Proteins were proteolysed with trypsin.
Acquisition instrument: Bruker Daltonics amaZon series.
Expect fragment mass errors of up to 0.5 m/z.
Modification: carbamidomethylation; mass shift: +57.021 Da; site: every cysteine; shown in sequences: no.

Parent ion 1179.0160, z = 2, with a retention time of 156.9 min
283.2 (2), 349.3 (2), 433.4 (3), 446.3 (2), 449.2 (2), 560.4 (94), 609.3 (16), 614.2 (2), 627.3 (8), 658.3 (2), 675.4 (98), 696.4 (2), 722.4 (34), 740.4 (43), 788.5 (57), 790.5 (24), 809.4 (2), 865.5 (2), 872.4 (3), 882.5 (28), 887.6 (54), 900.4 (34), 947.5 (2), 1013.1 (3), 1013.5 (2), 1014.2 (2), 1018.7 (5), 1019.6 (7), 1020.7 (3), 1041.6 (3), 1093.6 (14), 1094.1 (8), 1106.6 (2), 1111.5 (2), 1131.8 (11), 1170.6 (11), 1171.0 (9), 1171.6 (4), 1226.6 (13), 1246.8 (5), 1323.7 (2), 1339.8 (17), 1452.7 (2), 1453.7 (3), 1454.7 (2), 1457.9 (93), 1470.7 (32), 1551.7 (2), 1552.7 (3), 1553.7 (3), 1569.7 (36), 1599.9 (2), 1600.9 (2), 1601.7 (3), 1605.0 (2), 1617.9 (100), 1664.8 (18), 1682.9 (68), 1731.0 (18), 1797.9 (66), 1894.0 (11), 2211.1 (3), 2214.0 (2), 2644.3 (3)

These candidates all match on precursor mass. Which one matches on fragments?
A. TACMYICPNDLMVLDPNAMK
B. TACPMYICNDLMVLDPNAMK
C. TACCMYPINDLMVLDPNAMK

A

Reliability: 99%
Fragment assignments: y3 = 349.3 | y5 = 560.4 | b5-H2O = 609.3 | b5 = 627.3 | y6-NH3 = 658.3 | y6 = 675.4 | b6-H2O = 722.4 | b6 = 740.4 | y7 = 788.5 | a7 = 872.4 | b7-H2O = 882.5 | y8 = 887.6 | b7 = 900.4 | y16^2 = 947.5 | y17^2 = 1013.1 | y9 = 1018.7 | b9-H2O = 1093.6 | b9 = 1111.5 | y10 = 1131.8 | prec-NH3^2 = 1171.0 | b10 = 1226.6 | y11 = 1246.8 | b11 = 1339.8 | b12-H2O = 1452.7 | b12-NH3 = 1453.7 | b12-NH3+i = 1454.7 | y13 = 1457.9 | b12 = 1470.7 | b13-H2O = 1551.7 | b13-NH3 = 1552.7 | b13-NH3+i = 1553.7 | b13 = 1569.7 | y14-H2O = 1599.9 | y14-NH3 = 1600.9 | y14 = 1617.9 | b14-H2O = 1664.8 | b14 = 1682.9 | y15 = 1731.0 | b15 = 1797.9 | y16 = 1894.0 | b19 = 2211.1